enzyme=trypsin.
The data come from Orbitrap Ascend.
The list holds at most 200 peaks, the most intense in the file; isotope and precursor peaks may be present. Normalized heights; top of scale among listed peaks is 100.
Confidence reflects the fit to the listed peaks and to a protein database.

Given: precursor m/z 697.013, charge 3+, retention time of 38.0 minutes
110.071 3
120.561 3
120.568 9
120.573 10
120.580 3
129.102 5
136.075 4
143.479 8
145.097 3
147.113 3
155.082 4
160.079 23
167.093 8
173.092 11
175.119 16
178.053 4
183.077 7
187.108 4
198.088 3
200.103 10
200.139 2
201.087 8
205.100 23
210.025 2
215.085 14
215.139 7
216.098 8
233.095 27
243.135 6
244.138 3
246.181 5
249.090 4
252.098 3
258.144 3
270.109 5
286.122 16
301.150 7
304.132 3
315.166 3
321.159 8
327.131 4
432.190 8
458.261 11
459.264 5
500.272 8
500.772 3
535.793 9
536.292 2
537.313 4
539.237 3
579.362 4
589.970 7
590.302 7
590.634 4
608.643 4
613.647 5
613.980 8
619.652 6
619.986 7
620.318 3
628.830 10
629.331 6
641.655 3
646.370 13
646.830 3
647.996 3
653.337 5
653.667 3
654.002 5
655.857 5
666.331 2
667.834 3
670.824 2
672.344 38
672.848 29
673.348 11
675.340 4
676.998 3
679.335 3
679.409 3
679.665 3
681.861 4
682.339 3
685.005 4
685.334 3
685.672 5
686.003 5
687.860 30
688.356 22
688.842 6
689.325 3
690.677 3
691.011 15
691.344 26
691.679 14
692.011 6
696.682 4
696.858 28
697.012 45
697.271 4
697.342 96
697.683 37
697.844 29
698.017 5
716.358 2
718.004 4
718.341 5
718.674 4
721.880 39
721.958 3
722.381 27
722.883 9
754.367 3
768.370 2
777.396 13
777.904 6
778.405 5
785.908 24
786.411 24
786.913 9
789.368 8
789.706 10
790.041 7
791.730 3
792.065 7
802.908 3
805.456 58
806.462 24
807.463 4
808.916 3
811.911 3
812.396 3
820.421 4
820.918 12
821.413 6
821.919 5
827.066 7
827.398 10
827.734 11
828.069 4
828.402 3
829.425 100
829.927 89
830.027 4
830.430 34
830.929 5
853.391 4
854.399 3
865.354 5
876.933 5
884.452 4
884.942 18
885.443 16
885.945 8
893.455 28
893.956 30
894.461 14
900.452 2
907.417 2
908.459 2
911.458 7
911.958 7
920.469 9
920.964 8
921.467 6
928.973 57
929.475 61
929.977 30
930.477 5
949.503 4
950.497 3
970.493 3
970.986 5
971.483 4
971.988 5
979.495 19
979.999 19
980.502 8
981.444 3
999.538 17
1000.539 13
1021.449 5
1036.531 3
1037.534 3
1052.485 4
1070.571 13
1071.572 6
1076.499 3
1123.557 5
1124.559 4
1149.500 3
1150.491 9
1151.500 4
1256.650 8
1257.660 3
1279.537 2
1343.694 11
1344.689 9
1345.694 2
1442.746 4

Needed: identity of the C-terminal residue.
It is arginine (R).

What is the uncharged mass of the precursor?
Multiplying (m/z − 1.00728) by 3 gives a neutral mass of 2088.017 Da.

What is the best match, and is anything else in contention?
1. MTAQSQVSWAH[Carbamidomethyl]PEYIKR (confidence 90%)

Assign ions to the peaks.
175.119 y1; 579.362 y4; 805.456 y6; 999.538 y7; 500.272 y7²⁺; 1070.571 y8; 535.793 y8²⁺; 1256.650 y9; 628.830 y9²⁺; 1343.694 y10; 672.344 y10²⁺; 1442.746 y11; 721.880 y11²⁺; 785.908 y12²⁺; 829.425 y13²⁺; 893.455 y14²⁺; 928.973 y15²⁺; 619.652 y15³⁺; 979.495 y16²⁺; 653.337 y16³⁺; 233.095 b2; 304.132 b3; 432.190 b4; 200.139 y3-NH3²⁺; 777.396 y12-NH3²⁺; 820.421 y13-H2O²⁺; 820.918 y13-NH3²⁺; 884.452 y14-H2O²⁺; 884.942 y14-NH3²⁺; 970.493 y16-H2O²⁺; 970.986 y16-NH3²⁺; 215.085 b2-H2O; 286.122 b3-H2O; 205.100 a2; 691.011 p-H2O³⁺; 691.344 p-NH3³⁺; 697.012 p³⁺; 145.097 internal TA-CO; 155.082 internal TA-H2O; 173.092 internal TA; 187.108 internal VS; 198.088 internal QS-H2O; 200.103 internal AQ; 216.098 internal QS; 301.150 internal TAQ; 315.166 internal SQV; 539.237 internal SWAH[Carbamidomethyl]; 110.071 H immonium; 136.075 Y immonium; 500.772 y7²⁺+i; 536.292 y8²⁺+i; 619.986 y15³⁺+i; 620.318 y15³⁺+2i; 629.331 y9²⁺+i; 653.667 y16³⁺+i; 654.002 y16³⁺+2i; 672.848 y10²⁺+i; 673.348 y10²⁺+2i; 691.679 p-NH3³⁺+i; 692.011 p-NH3³⁺+2i; 697.342 p³⁺+i; 697.683 p³⁺+2i; 698.017 p³⁺+3i; 722.381 y11²⁺+i; 722.883 y11²⁺+2i; 777.904 y12-NH3²⁺+i; 778.405 y12-NH3²⁺+2i; 786.411 y12²⁺+i; 786.913 y12²⁺+2i; 806.462 y6+i; 807.463 y6+2i; 821.413 y13-NH3²⁺+i; 821.919 y13-NH3²⁺+2i; 829.927 y13²⁺+i; 830.430 y13²⁺+2i; 830.929 y13²⁺+3i; 885.443 y14-NH3²⁺+i; 885.945 y14-NH3²⁺+2i; 893.956 y14²⁺+i; 894.461 y14²⁺+2i; 929.475 y15²⁺+i; 929.977 y15²⁺+2i; 930.477 y15²⁺+3i; 971.483 y16-NH3²⁺+i; 971.988 y16-NH3²⁺+2i; 979.999 y16²⁺+i; 980.502 y16²⁺+2i; 1000.539 y7+i; 1071.572 y8+i; 1257.660 y9+i; 1344.689 y10+i; 1345.694 y10+2i